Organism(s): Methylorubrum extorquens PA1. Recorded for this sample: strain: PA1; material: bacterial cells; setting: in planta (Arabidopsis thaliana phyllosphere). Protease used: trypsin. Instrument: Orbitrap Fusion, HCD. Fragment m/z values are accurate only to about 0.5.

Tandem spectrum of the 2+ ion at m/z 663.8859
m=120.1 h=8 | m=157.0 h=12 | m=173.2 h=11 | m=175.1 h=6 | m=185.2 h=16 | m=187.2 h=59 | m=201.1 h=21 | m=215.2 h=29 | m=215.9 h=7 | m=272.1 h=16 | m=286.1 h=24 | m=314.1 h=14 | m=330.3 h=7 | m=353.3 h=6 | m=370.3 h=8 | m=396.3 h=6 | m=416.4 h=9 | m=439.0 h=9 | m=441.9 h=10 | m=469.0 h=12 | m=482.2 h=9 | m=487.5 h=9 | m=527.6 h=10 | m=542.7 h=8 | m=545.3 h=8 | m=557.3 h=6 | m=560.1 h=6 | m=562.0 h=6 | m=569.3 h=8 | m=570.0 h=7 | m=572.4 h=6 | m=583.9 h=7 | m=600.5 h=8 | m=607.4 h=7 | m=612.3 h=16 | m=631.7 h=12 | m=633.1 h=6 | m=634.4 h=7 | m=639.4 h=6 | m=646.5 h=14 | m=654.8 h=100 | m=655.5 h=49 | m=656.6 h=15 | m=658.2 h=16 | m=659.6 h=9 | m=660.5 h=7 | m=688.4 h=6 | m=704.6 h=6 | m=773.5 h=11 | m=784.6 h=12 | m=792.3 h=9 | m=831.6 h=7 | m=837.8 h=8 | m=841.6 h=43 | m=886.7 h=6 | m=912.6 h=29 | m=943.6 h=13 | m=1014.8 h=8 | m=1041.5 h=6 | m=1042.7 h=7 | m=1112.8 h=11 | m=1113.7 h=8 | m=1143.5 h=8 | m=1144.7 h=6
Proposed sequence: TLAEAGPSIAGLVK, very strong
Chemical formula: C59H103N15O19
Share of listed intensity explained: 41%
Source protein: MCE family protein (KEC54_04460, A0A1P8QK54)
Location: 186-199
Precursor neutral mass: 1325.757 Da
Identified fragments: prec-H2O++ at 654.8, a2 at 187.2, y9 at 841.6, b2 at 215.2, y10 at 912.6, b3 at 286.1, y8 at 784.6, y12 at 1112.8, y5 at 487.5, y4 at 416.4, y12 M+1 at 1113.7, y6 at 600.5, y11 at 1041.5